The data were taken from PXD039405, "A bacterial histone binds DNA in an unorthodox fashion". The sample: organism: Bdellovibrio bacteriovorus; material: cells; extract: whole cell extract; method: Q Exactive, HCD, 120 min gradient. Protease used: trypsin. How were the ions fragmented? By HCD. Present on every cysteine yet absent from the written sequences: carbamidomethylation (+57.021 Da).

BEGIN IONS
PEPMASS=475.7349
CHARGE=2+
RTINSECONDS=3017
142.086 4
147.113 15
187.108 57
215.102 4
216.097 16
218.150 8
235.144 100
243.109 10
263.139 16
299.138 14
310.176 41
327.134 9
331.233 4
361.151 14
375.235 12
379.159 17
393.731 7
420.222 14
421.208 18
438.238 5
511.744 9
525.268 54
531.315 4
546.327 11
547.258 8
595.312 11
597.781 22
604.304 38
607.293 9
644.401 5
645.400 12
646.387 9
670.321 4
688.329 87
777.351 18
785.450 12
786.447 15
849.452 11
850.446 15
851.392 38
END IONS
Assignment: VYYSQYK, firm, 99%
Modifications: none | Formula: C46H63N9O13 | Calculated mass: 949.4545 Da | Backbone bonds with an ion: 6 of 6 | Source protein: Xaa-Pro aminopeptidase (B9G79_17310, A0A1Z3NCK7) | Neutral mass: 949.455 Da
Matched peaks:
  147.113 y1
  216.097 SQ internal
  235.144 a2
  263.139 b2
  299.138 YY-CO internal
  310.176 y2
  327.134 YY internal
  361.151 YSQ-H2O internal
  379.159 YSQ internal
  420.222 y3-H2O
  421.208 y3-NH3
  438.238 y3
  525.268 y4
  670.321 y5-H2O
  688.329 y5
  851.392 y6